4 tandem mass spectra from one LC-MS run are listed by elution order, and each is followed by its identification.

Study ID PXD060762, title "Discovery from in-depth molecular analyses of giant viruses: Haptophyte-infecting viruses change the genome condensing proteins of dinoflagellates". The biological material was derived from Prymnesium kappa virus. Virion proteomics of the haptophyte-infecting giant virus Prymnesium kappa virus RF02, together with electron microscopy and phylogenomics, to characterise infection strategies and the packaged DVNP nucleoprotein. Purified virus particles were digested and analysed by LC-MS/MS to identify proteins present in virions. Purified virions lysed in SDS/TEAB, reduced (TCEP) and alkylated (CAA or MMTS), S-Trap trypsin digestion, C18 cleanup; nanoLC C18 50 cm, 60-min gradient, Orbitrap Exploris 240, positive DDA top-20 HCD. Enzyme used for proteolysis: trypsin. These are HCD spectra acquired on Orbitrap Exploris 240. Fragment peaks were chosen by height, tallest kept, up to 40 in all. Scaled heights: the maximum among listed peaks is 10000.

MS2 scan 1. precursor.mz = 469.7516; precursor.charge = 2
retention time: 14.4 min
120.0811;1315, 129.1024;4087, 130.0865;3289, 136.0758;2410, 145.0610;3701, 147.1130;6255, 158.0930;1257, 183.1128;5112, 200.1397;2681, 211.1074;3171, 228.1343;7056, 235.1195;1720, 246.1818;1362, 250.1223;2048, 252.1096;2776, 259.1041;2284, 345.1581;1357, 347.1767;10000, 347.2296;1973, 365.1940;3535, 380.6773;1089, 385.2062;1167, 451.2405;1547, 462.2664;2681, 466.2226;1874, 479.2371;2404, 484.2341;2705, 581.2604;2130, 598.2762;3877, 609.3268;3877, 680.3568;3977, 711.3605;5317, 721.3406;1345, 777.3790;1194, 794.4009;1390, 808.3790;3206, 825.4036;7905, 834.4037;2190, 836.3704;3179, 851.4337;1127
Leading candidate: LNLNHPCK, 0.90
Fragment assignments: y1-H2O at 129.1024; y1-NH3 at 130.0865; y1 at 147.1130; a2 at 200.1397; b2-NH3 at 211.1074; b2 at 228.1343; int. HP at 235.1195; y2 at 250.1223; int. NH at 252.1096; y3 at 347.1767; int. LNH at 365.1940; y4-H2O at 466.2226; int. NLNH at 479.2371; y4 at 484.2341; y5 at 598.2762; y6 at 711.3605; y7-NH3 at 808.3790; y7 at 825.4036

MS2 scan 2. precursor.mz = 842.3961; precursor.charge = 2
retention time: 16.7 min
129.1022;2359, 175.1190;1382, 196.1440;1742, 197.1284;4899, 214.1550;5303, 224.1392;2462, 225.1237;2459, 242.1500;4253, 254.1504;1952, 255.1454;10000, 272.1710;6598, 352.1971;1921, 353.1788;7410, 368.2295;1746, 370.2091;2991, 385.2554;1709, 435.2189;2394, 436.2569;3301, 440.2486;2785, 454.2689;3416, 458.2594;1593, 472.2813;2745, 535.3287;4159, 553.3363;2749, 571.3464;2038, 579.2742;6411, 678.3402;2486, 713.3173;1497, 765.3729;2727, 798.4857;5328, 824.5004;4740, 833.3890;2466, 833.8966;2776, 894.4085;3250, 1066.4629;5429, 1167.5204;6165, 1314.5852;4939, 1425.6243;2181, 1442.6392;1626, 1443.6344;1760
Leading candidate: QLQFTGDESVGSSSNK, 0.99
Formula: C69H110N20O29 | Mass error: +1.7 ppm | Explained intensity: 54% | Specificity: one end was not made by the enzyme
Fragment assignments: y1-H2O at 129.1022; a2 at 214.1550; b2-H2O at 224.1392; b2-NH3 at 225.1237; b2 at 242.1500; b3-H2O at 352.1971; b3-NH3 at 353.1788; b3 at 370.2091; y4 at 435.2189; y6 at 579.2742; y7 at 678.3402; y14-NH3++ at 713.3173; y8 at 765.3729; prec-H2O++ at 833.3890; prec-H2O++ isotope at 833.8966; y9 at 894.4085; y11 at 1066.4629; y12 at 1167.5204; y13 at 1314.5852; y14-NH3 at 1425.6243; y14 at 1442.6392; y14 isotope at 1443.6344

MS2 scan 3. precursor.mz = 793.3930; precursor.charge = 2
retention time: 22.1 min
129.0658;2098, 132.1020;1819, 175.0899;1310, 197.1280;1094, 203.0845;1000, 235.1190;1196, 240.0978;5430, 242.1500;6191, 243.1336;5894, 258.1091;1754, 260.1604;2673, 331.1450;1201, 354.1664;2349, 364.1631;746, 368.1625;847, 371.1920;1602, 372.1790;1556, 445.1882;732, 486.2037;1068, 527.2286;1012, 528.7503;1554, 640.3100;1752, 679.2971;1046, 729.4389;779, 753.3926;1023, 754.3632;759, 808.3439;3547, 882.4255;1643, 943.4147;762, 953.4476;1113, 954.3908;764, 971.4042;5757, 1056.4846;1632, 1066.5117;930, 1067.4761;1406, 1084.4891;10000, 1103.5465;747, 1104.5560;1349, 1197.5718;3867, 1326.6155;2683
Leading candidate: MAQNPHEYLIEQL, 0.99
Formula: C70H108N18O22S | Mass error: +6.8 ppm | Explained intensity: 77% | Specificity: one end was not made by the enzyme
Fragment assignments: y1 at 132.1020; a2 at 175.0899; b2 at 203.0845; int. PH at 235.1190; int. EQ-H2O at 240.0978; y2-H2O at 242.1500; y2-NH3 at 243.1336; int. EQ at 258.1091; y2 at 260.1604; b3 at 331.1450; int. PHE at 364.1631; y3-H2O at 371.1920; y3-NH3 at 372.1790; b4 at 445.1882; b8++ at 486.2037; int. PHEY at 527.2286; int. PHEYL at 640.3100; b6 at 679.2971; int. PHEYLI at 753.3926; b7 at 808.3439; a8 at 943.4147; b8 at 971.4042; b9 at 1084.4891; b10 at 1197.5718; b11 at 1326.6155

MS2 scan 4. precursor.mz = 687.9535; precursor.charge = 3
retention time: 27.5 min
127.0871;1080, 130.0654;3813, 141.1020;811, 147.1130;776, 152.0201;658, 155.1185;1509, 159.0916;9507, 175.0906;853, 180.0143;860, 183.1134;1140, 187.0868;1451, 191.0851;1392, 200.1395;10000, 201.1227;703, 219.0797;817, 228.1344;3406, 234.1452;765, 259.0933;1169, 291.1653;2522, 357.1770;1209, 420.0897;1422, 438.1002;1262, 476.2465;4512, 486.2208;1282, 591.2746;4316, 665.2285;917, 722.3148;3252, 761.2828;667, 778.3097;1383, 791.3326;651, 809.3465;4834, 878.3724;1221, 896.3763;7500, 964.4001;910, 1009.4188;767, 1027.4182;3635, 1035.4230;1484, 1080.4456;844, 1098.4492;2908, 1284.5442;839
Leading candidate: NIEEC[+58.0055]LW[+15.9949]AMSSMDGQGSK isolated at M+2, 0.90
Fragment assignments: y1 at 147.1130; immonium W at 159.0916; int. MS-CO at 191.0851; a2 at 200.1395; int. MS at 219.0797; b2 at 228.1344; y2 at 234.1452; int. EE at 259.0933; y3 at 291.1653; b3 at 357.1770; y5 at 476.2465; b4 at 486.2208; y6 at 591.2746; y7 at 722.3148; y8-H2O at 791.3326; y8 at 809.3465; y9-H2O at 878.3724; y9 at 896.3763; y17-H2O++ at 964.4001; y10 at 1027.4182; y11-H2O at 1080.4456; y11 at 1098.4492